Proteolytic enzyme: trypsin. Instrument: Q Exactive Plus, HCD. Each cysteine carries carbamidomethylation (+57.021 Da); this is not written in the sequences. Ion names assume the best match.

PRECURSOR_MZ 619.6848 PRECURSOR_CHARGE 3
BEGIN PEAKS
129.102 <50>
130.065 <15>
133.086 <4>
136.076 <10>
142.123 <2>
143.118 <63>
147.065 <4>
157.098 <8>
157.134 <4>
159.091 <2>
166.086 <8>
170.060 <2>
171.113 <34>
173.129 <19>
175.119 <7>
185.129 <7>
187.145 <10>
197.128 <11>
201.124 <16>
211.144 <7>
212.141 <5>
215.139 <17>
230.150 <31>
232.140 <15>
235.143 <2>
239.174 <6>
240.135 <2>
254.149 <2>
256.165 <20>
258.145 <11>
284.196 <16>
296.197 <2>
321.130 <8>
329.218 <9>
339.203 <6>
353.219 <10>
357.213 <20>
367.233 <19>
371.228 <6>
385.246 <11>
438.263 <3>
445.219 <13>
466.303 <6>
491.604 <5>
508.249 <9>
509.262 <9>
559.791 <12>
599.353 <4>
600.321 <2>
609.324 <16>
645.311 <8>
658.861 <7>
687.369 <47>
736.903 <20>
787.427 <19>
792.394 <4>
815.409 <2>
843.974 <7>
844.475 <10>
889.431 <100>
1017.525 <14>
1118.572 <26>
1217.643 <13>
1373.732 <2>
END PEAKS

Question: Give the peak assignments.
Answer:
* 889.431 = y7
* 143.118 = a2
* 129.102 = internal VG-CO
* 687.369 = y12^2
* 171.113 = b2
* 230.150 = internal TK
* 1118.572 = y9
* 357.213 = internal TVGV
* 736.903 = y13^2
* 256.165 = internal VGV
* 367.233 = b4-H2O
* 173.129 = internal TV-CO
* 787.427 = y14^2
* 215.139 = internal LT
* 201.124 = internal TV
* 609.324 = y10^2
* 284.196 = b3
* 232.140 = y2
* 1017.525 = y8
* 445.219 = y7^2
* 1217.643 = y10
* 559.791 = y9^2
* 385.246 = b4
* 258.145 = internal TVG
* 197.128 = internal LT-H2O
* 844.475 = y15^2 13C
* 187.145 = internal LT-CO
* 509.262 = y8^2
* 508.249 = y4
* 329.218 = internal VTK
* 645.311 = y5
* 157.098 = internal VG
* 843.974 = y15^2
* 658.861 = y11^2
* 175.119 = y1
* 371.228 = internal LTVG
* 466.303 = b5-H2O
* 212.141 = internal TK-H2O
* 600.321 = y10-H2O^2
* 240.135 = internal TVG-H2O
* 1373.732 = y12

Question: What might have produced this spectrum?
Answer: GILTVGVVTKPFHFEGR (confidence 0.99)

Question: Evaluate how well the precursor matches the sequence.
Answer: The m/z should be 619.6842 in theory, so the error is +0.9 ppm.

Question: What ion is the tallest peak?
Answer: For m/z 889.431, the assignment is y7: the last 7 residues (PFHFEGR), charge 1+.

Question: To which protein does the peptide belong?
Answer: Cell division protein FtsZ (ftsZ, B8H080), residues 128 to 144.

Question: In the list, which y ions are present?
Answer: y1, y2, y4, y5, y7, y8, y9, y10, y11, y12, y13, y14 and y15.